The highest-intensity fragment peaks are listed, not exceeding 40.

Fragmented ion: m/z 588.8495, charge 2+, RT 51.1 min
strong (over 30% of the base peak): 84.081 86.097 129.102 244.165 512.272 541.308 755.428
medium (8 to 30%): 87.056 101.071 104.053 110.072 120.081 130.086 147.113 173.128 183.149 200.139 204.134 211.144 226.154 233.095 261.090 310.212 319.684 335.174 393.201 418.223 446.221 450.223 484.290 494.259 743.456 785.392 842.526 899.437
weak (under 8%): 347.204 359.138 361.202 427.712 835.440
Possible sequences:
1. AGRVLVFVMGK, fairly high, 90%
PTMs: none; Elemental formula: C54H93N15O12S; Calculated mass: 1175.6849 Da; Precursor error: -0.4 ppm; Share of listed intensity explained: 36%; Backbone bonds with an ion: 4 of 10; From protein: Profilin-2 (PFN2, P35080); Position in protein: 106-116; Species: Homo sapiens; Precursor neutral mass: 1175.684 Da
Peaks accounted for: immonium K-NH3 = 84.081 | immonium L/I = 86.097 | a_2 = 101.071 | immonium M = 104.053 | immonium F = 120.081 | y_1-H2O = 129.102 | y_1-NH3 = 130.086 | y_1 = 147.113 | y_2 = 204.134 | y_3 = 335.174 | b_7 = 743.456 | b_8 = 842.526

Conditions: This sample is of Homo sapiens origin. The sample: strain: HEK293; material: cell lysate; extract: GFP-Trap affinity pull-down. Enzymatic digestion was performed using trypsin. Setup: Q Exactive HF-X, HCD.